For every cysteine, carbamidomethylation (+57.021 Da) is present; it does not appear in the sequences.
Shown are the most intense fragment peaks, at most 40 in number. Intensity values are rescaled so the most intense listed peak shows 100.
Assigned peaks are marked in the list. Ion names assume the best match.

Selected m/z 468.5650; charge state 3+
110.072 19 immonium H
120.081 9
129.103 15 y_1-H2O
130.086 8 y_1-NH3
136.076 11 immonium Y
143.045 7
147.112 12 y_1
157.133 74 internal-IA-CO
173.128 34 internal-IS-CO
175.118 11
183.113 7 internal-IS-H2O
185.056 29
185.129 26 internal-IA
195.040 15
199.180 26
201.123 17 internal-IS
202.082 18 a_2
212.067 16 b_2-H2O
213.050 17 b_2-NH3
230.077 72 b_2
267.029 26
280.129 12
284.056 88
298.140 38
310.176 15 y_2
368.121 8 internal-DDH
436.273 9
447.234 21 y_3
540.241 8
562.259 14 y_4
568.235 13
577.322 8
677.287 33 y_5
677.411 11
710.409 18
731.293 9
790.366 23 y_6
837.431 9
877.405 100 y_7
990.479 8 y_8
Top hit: DNIAISLDDHYK
Posterior probability: 99%
Other contenders: none in contention
Intensity explained: 62%
Backbone bonds with an ion: 9 of 11
Stretches of unproven order: D1-N2, I3-A4

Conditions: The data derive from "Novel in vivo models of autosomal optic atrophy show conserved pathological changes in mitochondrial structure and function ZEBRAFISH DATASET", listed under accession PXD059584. Source organism: Danio rerio. The study tests how loss of Opa1, the gene behind autosomal optic atrophy, affects mitochondrial proteins in vivo, using zebrafish opa1 crispant larvae. Heads of opa1 crispant and buffer-injected control larvae at about 123 hours post fertilisation were compared by label-free proteomics. Recorded for this sample: material: larval heads. Enzymatic digestion was performed using trypsin. Analysis was carried out on Q Exactive. Peaks come from MaxQuant's processed lists, in which most multiply charged fragments are given as 1+.